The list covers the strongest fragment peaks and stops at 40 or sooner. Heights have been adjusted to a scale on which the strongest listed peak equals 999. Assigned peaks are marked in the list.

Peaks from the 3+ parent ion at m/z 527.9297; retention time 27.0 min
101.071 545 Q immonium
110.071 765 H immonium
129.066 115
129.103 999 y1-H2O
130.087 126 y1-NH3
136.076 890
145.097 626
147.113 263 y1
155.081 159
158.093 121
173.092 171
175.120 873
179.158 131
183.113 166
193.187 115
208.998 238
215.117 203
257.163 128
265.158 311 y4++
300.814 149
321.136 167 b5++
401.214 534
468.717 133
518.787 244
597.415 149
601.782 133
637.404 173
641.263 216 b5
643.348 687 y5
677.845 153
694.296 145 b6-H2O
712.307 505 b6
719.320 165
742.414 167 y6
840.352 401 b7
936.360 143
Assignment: (ac)-AFHNEAQVNPERK (80%)

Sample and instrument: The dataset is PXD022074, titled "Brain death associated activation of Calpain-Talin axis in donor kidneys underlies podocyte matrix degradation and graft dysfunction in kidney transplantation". Sample: Homo sapiens. Sample conditions: run type: fraction series; material: kidney cortex biopsy, pooled; fraction: gel slice 12. Peptides were generated by digestion with trypsin. Spectra were acquired on Q Exactive HF.